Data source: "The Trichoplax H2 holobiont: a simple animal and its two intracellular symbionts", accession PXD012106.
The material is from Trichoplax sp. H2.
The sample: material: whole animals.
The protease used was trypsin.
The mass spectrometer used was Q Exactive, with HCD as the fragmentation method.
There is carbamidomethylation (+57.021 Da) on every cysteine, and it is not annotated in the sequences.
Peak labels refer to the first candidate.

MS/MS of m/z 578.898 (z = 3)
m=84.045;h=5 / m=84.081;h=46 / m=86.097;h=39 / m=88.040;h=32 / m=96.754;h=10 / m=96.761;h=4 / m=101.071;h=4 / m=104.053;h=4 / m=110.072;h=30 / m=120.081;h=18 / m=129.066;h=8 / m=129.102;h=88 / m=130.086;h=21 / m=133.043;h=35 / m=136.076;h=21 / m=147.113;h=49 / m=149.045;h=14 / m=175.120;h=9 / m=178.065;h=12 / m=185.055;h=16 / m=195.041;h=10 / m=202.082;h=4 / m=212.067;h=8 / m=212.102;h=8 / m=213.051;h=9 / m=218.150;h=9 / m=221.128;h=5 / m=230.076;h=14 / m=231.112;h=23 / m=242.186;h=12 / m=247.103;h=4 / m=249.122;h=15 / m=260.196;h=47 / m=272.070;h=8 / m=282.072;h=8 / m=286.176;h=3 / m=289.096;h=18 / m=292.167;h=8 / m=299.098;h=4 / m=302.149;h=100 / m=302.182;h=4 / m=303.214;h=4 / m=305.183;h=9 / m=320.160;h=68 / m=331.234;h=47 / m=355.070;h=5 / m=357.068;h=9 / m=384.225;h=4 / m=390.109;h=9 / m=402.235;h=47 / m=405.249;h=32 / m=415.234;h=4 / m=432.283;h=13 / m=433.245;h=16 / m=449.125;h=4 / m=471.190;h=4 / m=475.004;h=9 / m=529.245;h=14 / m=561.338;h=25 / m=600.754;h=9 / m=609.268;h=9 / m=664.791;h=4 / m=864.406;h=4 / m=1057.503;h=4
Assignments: immonium Q-17 84.045, immonium K-17 84.081, a1 88.040, immonium Q 101.071, immonium H 110.072, immonium F 120.081, y1-18 129.102, y1-17 130.086, immonium C(cam) 133.043, y1 147.113, a2 202.082, b2-18 212.067, b2-17 213.051, y2 218.150, b2 230.076, y3 305.183, y4-18 384.225, b3 390.109, y4 402.235, CQC internal 449.125, y9^2 529.245, y10-17^2 600.754, y10^2 609.268, y11-17^2 664.791, y9 1057.503
Proposed peptide: DNCQCPNCFHPSAK
Certainty: very strong, 99%
Monoisotopic mass: 1733.6708 Da; Intensity explained: 43%; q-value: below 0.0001